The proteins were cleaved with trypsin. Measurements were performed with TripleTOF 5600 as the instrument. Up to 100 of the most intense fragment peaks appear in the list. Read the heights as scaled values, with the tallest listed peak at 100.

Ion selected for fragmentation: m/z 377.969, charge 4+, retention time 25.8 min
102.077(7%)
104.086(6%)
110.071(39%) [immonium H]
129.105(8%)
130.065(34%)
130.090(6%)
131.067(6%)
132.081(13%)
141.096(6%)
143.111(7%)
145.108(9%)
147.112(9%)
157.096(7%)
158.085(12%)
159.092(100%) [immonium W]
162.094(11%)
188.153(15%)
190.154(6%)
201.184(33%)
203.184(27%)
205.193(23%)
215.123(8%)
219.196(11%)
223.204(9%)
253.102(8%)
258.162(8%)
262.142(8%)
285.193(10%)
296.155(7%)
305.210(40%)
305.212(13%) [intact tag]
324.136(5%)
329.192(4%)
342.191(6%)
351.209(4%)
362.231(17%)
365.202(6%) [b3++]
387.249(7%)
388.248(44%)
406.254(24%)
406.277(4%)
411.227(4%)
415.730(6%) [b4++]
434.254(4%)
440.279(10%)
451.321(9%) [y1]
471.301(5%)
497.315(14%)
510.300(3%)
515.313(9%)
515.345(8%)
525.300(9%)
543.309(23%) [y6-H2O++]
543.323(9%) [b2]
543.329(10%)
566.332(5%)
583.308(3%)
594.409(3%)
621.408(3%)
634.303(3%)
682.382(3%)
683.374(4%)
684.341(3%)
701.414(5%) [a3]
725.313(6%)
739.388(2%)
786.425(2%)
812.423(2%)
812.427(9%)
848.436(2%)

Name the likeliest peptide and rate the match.
[iTRAQ8plex]-THWTLDK[iTRAQ8plex]
Posterior probability: 95%

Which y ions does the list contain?
y1.